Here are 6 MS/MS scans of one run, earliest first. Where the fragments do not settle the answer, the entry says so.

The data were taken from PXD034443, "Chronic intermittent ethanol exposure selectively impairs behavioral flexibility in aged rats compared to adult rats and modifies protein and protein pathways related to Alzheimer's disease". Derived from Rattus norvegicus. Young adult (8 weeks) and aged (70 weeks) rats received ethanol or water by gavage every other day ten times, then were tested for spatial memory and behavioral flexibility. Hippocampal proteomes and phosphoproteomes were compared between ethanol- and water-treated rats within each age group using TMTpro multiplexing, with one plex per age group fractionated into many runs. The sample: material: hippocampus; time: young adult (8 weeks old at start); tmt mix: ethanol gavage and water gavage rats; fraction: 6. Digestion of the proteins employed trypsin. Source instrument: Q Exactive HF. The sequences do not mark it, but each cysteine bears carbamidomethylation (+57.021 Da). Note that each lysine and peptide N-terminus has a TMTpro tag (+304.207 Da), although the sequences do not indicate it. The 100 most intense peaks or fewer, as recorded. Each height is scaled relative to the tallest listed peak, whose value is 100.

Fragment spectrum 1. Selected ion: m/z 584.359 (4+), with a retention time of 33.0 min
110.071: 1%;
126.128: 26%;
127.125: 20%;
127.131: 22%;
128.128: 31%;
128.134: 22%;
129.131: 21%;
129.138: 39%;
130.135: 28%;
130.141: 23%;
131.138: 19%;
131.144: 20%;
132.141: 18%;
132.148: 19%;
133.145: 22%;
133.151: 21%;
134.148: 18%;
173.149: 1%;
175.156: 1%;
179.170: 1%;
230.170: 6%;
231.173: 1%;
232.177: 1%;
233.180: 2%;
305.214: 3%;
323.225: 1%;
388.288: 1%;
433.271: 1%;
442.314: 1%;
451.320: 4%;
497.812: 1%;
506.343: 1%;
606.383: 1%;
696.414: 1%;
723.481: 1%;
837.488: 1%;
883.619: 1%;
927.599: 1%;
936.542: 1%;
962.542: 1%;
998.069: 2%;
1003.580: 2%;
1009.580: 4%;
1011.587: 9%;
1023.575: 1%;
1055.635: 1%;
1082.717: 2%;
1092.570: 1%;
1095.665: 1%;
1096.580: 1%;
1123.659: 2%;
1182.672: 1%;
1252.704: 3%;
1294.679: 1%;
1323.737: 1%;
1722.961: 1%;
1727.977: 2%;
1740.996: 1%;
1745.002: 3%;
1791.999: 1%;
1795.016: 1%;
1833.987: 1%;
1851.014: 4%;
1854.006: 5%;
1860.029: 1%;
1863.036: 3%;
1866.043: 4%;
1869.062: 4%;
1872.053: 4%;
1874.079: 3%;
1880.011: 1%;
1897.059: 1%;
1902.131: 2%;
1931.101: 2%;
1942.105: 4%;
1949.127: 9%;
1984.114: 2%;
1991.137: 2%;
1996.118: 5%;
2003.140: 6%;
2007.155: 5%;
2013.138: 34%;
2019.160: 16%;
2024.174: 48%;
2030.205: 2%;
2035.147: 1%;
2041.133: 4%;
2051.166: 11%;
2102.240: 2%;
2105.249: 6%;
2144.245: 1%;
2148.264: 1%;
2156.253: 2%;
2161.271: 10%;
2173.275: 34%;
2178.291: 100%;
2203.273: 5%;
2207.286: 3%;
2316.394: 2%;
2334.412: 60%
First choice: QKEEEAQKK - 90%
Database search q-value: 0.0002
Explained peaks:
mz,ion
126.128,reporter ion
127.125,reporter ion
127.131,reporter ion
128.128,reporter ion
128.134,reporter ion
129.131,reporter ion
129.138,reporter ion
130.135,reporter ion
130.141,reporter ion
131.138,reporter ion
131.144,reporter ion
132.141,reporter ion
132.148,reporter ion
133.145,reporter ion
133.151,reporter ion
134.148,reporter ion
305.214,intact tag
433.271,b1
442.314,y2++
451.320,y1
497.812,b3++
506.343,y3++
606.383,y5++
883.619,y2
1082.717,y4
1095.665,a4
1123.659,b4
1252.704,b5
1323.737,b6
1902.131,y8
2334.412,precursor

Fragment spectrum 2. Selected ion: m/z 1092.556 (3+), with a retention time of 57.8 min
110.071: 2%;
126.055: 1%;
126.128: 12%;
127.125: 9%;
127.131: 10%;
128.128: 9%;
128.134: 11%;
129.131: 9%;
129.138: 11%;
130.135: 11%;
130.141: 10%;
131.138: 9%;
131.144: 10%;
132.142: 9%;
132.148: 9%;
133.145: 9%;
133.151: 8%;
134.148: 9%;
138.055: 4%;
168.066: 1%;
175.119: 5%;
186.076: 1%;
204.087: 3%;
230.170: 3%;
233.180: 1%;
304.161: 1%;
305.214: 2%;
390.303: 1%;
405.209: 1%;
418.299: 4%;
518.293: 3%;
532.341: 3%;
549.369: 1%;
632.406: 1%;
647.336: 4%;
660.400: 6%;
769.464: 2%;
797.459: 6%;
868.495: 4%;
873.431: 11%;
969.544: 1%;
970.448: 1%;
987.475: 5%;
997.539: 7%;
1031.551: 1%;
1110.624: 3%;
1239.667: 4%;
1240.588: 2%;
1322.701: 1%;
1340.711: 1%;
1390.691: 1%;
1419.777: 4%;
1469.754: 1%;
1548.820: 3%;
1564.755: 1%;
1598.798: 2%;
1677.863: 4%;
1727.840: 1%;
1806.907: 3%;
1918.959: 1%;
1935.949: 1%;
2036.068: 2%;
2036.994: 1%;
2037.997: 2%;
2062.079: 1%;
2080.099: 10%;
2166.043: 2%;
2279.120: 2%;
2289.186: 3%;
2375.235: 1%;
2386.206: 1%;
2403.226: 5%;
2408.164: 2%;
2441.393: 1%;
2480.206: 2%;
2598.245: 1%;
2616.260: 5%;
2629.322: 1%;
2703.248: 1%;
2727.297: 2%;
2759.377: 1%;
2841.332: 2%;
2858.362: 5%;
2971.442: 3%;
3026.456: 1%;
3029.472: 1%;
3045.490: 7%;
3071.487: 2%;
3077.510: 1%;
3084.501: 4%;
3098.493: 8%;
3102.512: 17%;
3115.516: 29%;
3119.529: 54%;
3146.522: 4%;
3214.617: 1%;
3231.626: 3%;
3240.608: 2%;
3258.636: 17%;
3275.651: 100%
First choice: LNQHAELETEEEEKNPEELTER - 99%
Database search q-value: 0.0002
Explained peaks:
mz,ion
110.071,immonium H
126.128,reporter ion
127.125,reporter ion
127.131,reporter ion
128.128,reporter ion
128.134,reporter ion
129.131,reporter ion
129.138,reporter ion
130.135,reporter ion
130.141,reporter ion
131.138,reporter ion
131.144,reporter ion
132.142,reporter ion
132.148,reporter ion
133.145,reporter ion
133.151,reporter ion
134.148,reporter ion
175.119,y1
304.161,y2
305.214,intact tag
390.303,a1
405.209,y3
418.299,b1
518.293,y4
532.341,b2
632.406,a3
647.336,y5
660.400,b3
769.464,a4
797.459,b4
868.495,b5
873.431,y7
969.544,a6
970.448,y8-NH3
987.475,y8
997.539,b6
1110.624,b7
1239.667,b8
1322.701,b9-H2O
1340.711,b9
1419.777,y9
1469.754,b10
1548.820,y10
1598.798,b11
1677.863,y11
1727.840,b12
1806.907,y12
1935.949,y13
2036.994,y14
2037.997,y14 13C
2166.043,y15
2279.120,y16
2289.186,b14
2375.235,a15
2386.206,b15-NH3
2403.226,b15
2408.164,y17
2598.245,y19-H2O
2616.260,y19
2629.322,b17
2727.297,y20-NH3
2841.332,y21-NH3
2858.362,y21
3084.501,b21-NH3
3275.651,precursor

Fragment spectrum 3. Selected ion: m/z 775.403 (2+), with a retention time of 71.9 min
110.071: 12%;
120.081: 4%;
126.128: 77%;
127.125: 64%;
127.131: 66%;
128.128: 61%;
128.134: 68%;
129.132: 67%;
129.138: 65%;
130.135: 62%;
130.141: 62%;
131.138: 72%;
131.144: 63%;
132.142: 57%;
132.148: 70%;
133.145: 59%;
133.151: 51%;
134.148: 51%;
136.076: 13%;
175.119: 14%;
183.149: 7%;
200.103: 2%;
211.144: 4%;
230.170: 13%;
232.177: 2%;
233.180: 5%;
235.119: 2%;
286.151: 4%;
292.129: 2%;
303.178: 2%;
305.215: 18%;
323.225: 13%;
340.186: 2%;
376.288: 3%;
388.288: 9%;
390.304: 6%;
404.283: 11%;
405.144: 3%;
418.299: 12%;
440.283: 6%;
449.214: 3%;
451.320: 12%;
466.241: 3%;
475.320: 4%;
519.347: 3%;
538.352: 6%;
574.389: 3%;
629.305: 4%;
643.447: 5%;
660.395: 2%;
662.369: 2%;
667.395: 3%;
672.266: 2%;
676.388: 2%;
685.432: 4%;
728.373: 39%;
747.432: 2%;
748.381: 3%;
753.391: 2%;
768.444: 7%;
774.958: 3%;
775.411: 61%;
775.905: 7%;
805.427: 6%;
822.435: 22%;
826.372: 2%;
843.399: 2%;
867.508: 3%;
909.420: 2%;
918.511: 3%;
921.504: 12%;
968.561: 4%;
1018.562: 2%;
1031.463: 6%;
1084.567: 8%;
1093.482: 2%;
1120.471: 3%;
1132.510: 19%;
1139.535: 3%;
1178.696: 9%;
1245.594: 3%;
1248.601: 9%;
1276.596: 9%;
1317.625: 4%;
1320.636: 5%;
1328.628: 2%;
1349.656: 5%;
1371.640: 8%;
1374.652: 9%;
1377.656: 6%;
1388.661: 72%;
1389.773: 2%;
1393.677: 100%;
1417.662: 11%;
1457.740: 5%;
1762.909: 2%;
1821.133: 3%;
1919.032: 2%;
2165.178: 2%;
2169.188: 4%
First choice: ITGMDVYYQR - 99%
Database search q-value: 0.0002
Explained peaks:
mz,ion
126.128,reporter ion
127.125,reporter ion
127.131,reporter ion
128.128,reporter ion
128.134,reporter ion
129.132,reporter ion
129.138,reporter ion
130.135,reporter ion
130.141,reporter ion
131.138,reporter ion
131.144,reporter ion
132.142,reporter ion
132.148,reporter ion
133.145,reporter ion
133.151,reporter ion
134.148,reporter ion
136.076,immonium Y
175.119,y1
286.151,y2-NH3
303.178,y2
305.215,intact tag
390.304,a1
405.144,TGMD internal
418.299,b1
449.214,y3-NH3
466.241,y3
519.347,b2
629.305,y4
728.373,y5
822.435,b5
826.372,y6-NH3
843.399,y6
921.504,b6
1031.463,y8
1084.567,b7
1132.510,y9

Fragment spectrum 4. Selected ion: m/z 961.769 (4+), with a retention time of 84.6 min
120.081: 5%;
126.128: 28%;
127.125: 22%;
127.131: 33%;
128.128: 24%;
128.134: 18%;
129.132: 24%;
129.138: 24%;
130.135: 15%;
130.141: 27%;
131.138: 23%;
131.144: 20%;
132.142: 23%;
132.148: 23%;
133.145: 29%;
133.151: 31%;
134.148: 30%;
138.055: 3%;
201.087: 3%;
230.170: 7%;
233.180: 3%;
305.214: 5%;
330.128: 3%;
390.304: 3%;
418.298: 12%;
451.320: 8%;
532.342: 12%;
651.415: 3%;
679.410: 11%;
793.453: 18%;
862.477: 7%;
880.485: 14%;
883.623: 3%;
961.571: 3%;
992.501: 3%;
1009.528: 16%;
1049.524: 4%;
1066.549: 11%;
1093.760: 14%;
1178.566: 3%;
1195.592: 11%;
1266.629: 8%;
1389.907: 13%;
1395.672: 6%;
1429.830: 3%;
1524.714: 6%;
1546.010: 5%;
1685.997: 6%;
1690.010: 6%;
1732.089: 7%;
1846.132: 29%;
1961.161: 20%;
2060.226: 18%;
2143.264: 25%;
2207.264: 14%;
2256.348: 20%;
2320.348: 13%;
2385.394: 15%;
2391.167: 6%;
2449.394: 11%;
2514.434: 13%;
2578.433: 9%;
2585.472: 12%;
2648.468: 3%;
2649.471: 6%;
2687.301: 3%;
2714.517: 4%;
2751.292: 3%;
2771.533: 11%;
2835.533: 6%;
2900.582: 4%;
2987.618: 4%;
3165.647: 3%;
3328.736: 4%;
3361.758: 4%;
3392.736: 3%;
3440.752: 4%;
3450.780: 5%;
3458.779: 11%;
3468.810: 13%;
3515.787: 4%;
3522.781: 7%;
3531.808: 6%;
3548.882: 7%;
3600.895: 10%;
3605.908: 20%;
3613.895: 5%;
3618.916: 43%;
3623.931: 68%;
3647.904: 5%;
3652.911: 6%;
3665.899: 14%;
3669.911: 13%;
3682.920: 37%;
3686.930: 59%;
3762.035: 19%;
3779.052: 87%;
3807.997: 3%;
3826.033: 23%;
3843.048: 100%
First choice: KLNFNSEGEAEELM[Oxidation]VDNWRPAQPLK - 55%; or LKNFNSEGEAEELM[Oxidation]VDNWRPAQPLK - 5%
The peaks leave doubt about the order of one residue pair.
Explained peaks, assuming the first:
mz,ion
120.081,immonium F
126.128,reporter ion
127.125,reporter ion
127.131,reporter ion
128.128,reporter ion
128.134,reporter ion
129.132,reporter ion
129.138,reporter ion
130.135,reporter ion
130.141,reporter ion
131.138,reporter ion
131.144,reporter ion
132.142,reporter ion
132.148,reporter ion
133.145,reporter ion
133.151,reporter ion
134.148,reporter ion
305.214,intact tag
451.320,y1
1266.629,y19++
3165.647,b22-H2O

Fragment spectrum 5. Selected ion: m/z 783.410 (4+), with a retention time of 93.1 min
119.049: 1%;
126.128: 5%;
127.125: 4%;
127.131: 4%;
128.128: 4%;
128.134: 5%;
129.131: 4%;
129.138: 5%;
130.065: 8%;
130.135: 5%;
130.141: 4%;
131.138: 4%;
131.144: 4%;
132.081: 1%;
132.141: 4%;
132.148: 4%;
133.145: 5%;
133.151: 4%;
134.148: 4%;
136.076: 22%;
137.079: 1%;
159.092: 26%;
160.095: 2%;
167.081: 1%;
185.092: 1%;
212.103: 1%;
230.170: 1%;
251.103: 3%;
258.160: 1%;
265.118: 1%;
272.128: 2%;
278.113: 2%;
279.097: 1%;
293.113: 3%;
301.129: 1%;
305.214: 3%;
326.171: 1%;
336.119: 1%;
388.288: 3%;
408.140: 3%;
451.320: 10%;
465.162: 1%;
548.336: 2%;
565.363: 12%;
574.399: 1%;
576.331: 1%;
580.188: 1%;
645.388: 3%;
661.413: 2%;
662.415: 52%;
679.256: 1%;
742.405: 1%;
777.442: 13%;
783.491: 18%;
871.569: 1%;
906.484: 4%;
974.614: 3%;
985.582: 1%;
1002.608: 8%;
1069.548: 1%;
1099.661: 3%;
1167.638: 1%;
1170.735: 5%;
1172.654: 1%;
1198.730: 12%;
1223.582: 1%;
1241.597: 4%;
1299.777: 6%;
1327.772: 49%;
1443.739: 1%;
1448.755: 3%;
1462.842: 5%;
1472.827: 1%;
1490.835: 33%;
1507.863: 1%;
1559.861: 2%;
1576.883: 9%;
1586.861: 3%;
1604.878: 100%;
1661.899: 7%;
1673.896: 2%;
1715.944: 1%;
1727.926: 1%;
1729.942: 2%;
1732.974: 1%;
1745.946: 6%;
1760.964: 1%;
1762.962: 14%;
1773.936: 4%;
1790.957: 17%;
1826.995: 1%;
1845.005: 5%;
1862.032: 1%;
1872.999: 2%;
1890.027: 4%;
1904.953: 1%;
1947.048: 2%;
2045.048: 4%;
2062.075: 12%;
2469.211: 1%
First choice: LRPISMPVEYNWVGDYEDPNK - 99%
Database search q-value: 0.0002
Explained peaks:
mz,ion
126.128,reporter ion
127.125,reporter ion
127.131,reporter ion
128.128,reporter ion
128.134,reporter ion
129.131,reporter ion
129.138,reporter ion
130.135,reporter ion
130.141,reporter ion
131.138,reporter ion
131.144,reporter ion
132.141,reporter ion
132.148,reporter ion
133.145,reporter ion
133.151,reporter ion
134.148,reporter ion
136.076,immonium Y
137.079,immonium Y 13C
159.092,immonium W
160.095,immonium W 13C
212.103,PN internal
251.103,DY-CO internal
265.118,EY-CO internal
278.113,YN internal
279.097,DY internal
293.113,EY internal
301.129,NW internal
305.214,intact tag
326.171,PVE internal
336.119,GDY internal
408.140,DYE internal
451.320,y1
465.162,GDYE internal
548.336,y2-NH3
565.363,y2
574.399,b2
645.388,y3-NH3
662.415,y3
777.442,y4
871.569,b5
906.484,y5
974.614,a6
985.582,b6-NH3
1002.608,b6
1069.548,y6
1099.661,b7
1170.735,a8
1198.730,b8
1223.582,y8-H2O
1241.597,y8
1299.777,a9
1327.772,b9
1462.842,a10
1472.827,b10-H2O
1490.835,b10
1576.883,a11
1586.861,b11-H2O
1604.878,b11
1762.962,a12
1773.936,b12-NH3
1790.957,b12
1862.032,a13
1872.999,b13-NH3
1890.027,b13
1947.048,b14
2045.048,b15-NH3
2062.075,b15
2469.211,b18

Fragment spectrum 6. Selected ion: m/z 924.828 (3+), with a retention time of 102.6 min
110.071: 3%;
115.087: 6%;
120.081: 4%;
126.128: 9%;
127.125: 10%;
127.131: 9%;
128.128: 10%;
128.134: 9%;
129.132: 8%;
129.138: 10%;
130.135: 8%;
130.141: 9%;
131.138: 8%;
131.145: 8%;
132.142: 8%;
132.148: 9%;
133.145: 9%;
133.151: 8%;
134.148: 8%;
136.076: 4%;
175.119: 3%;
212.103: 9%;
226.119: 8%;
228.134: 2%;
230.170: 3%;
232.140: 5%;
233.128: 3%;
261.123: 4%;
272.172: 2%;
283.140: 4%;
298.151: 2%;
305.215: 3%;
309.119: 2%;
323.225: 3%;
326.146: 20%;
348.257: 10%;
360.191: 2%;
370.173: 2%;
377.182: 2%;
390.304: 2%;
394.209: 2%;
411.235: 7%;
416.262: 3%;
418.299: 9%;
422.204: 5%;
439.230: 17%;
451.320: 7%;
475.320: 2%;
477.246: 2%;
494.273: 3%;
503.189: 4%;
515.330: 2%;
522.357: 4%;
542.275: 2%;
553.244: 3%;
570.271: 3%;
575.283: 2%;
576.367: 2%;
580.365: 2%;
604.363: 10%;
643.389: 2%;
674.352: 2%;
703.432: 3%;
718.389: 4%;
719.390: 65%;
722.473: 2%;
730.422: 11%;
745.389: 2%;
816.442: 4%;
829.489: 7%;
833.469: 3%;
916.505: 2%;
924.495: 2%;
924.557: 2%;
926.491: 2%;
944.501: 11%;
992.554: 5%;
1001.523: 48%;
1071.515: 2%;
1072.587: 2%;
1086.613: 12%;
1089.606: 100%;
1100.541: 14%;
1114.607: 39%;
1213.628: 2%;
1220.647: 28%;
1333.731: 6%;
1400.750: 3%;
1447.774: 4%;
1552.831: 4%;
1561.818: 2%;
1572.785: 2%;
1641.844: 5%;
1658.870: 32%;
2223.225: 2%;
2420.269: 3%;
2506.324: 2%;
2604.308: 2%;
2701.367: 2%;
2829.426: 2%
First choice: IGEDPQGIPNNLMPYVSQVAIGR - 99%
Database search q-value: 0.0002
Explained peaks:
mz,ion
126.128,reporter ion
127.125,reporter ion
127.131,reporter ion
128.128,reporter ion
128.134,reporter ion
129.132,reporter ion
129.138,reporter ion
130.135,reporter ion
130.141,reporter ion
131.138,reporter ion
131.145,reporter ion
132.142,reporter ion
132.148,reporter ion
133.145,reporter ion
133.151,reporter ion
134.148,reporter ion
136.076,immonium Y
175.119,y1
212.103,PN internal
226.119,PQ internal
228.134,NL internal
232.140,y2
233.128,PY-CO internal
261.123,PY internal
283.140,PQG internal
305.215,intact tag
326.146,PNN internal
360.191,PYV internal
390.304,a1
416.262,y4
418.299,b1
439.230,IPNN internal
475.320,b2
515.330,y5
570.271,PNNLM internal
575.283,PYVSQ internal
576.367,a3
604.363,b3
643.389,y6
674.352,PYVSQV internal
719.390,b4
730.422,y7
816.442,b5
829.489,y8
916.505,a6
926.491,b6-H2O
944.501,b6
992.554,y9
1001.523,b7
1072.587,y10-NH3
1086.613,a8
1089.606,y10
1114.607,b8
1220.647,y11
1333.731,y12
1447.774,y13
1552.831,b12
1561.818,y14
1641.844,y15-NH3
1658.870,y15